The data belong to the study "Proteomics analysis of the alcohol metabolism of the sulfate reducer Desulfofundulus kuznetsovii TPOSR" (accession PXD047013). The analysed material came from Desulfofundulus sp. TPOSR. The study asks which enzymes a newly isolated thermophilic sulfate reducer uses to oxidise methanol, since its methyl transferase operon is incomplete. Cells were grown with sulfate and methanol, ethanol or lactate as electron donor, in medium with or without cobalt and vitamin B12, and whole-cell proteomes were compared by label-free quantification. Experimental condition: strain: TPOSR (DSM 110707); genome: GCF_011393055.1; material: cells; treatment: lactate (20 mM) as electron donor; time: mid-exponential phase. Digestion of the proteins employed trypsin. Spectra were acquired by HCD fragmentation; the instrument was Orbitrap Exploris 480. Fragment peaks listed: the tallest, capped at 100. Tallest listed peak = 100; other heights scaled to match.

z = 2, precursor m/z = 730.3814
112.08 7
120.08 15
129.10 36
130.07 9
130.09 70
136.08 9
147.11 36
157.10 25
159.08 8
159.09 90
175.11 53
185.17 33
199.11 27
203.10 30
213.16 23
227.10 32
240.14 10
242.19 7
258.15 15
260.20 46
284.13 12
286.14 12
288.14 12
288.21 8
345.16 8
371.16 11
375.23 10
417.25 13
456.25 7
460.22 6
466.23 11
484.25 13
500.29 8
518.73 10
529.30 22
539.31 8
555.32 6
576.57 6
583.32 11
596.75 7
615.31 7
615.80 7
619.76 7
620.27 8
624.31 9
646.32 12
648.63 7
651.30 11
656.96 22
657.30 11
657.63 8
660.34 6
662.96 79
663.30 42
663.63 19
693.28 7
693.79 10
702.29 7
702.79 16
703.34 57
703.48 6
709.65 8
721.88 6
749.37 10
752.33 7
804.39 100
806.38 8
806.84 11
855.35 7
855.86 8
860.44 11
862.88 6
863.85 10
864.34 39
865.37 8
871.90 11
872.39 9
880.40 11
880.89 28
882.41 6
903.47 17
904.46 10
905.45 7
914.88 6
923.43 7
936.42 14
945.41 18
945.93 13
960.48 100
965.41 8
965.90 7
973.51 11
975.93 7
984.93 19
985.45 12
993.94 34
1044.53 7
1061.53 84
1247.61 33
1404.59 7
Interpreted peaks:
ion	m/z
y10+	960.48
y8+	804.39
immonium W	159.09
y11+	1061.53
y7+	703.34
y12+	1247.61
a2+	185.17
b2+	213.16
y9+	903.47
TGV internal	258.15
y3+	417.25
y6+	646.32
TGV-H2O internal	240.14
y12++	624.31
WTG internal	345.16
y2+	288.21
b5-H2O+	539.31
b4+	500.29
y12-NH3++	615.80
y12-H2O++	615.31
precursor-NH3++	721.88
First choice: VLWTGVTGGGDELR (confidence 0.99)
PTMs: none; Formula: C64H102N18O21; Monoisotopic mass: 1458.7467 Da; Intensity explained: 35%; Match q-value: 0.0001; Protein match: RNA 2',3'-cyclic phosphodiesterase (SAMN02745219_00015, A0A1M6A5I0); Measured neutral mass: 1458.748 Da; Residues the ladder does not order: V1-L2, G9-D11, L13-R14
Likely co-fragmented peptide: LGDMALEAMPGVEK, charge 2, m/z 730.86; its peaks: y1+ 147.11, b3+ 286.14, y3+ 375.23, y5+ 529.30, y9+ 973.51